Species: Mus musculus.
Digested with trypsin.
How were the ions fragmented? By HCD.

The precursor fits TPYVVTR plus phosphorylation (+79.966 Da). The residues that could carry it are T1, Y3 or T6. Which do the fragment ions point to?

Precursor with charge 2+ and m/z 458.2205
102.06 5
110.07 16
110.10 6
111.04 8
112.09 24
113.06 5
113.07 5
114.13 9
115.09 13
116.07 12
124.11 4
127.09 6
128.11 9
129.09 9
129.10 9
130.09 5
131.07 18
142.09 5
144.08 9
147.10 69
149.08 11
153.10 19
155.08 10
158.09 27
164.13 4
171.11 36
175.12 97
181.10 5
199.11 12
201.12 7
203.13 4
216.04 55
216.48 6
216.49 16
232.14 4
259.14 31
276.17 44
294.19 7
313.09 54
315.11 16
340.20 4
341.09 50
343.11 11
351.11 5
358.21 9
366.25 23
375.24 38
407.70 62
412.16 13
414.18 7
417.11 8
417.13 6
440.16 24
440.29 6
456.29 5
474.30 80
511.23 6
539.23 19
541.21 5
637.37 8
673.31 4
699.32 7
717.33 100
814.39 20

Evidence: y6(2+) at 407.70, y5 at 717.33 and y6 at 814.39. Fits Y3. Does not fit T1. Putting the modification on Y3 matches y2 at 276.17, y3 at 375.24 and y4 at 474.30; putting it on T6 does not. The modification sits at Y3, so the peptide is TPY(+79.97)VVTR.

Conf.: very high, 99%
Fragment assignments: 112.09 R-NH3 immonium, 158.09 y1-NH3, 171.11 a2, 175.12 y1, 181.10 b2-H2O, 199.11 b2, 201.12 VT internal, 216.04 Y(ph) immonium, 259.14 y2-NH3, 276.17 y2, 313.09 PY(+79.97)-CO internal, 315.11 Y(+79.97)V-CO internal, 341.09 PY(+79.97) internal, 343.11 Y(+79.97)V internal, 358.21 y3-NH3, 375.24 y3, 407.70 y6(2+), 440.16 PY(+79.97)V internal, 456.29 y4-H2O, 474.30 y4, 539.23 PY(+79.97)VV internal, 541.21 b4, 699.32 y5-H2O, 717.33 y5, 814.39 y6